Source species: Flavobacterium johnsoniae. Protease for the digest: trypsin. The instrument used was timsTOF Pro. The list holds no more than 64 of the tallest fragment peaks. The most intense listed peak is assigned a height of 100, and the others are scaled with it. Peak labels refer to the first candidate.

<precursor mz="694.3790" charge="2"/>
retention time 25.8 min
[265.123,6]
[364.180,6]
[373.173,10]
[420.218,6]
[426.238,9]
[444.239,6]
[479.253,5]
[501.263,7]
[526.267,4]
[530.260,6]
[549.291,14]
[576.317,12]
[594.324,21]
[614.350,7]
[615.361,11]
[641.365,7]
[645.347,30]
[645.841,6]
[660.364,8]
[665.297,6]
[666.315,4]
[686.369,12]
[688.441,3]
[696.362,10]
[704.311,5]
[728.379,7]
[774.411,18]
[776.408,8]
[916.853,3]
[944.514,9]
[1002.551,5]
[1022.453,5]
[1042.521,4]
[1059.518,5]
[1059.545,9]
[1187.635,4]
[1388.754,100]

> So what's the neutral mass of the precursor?
1386.743 Da. Working: subtract the proton mass 1.00728 from the m/z, then multiply by 2.

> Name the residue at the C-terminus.
Lysine, symbol K.

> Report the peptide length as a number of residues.
13 amino acid residues.

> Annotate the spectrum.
[(426.238, "b4-H2O"), (444.239, "b4"), (501.263, "b5"), (530.260, "y5-NH3"), (594.324, "y11++"), (614.350, "b6"), (660.364, "y6"), (728.379, "b7"), (774.411, "y7"), (944.514, "y9"), (1042.521, "y10-NH3"), (1059.545, "y10"), (1187.635, "y11")]

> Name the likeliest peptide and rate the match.
1. VTKDGLNLQGTNK (0.99)

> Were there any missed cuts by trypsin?
After K3; 1 in total.

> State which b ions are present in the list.
b4, b5, b6 and b7.

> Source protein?
YceI-like domain-containing protein (SAMN05444388_101123, A0A1M5FVS6), residues 143 to 155.

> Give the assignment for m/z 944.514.
Peak at m/z 944.514, assigned y9: the last 9 residues (GLNLQGTNK), charge 1+.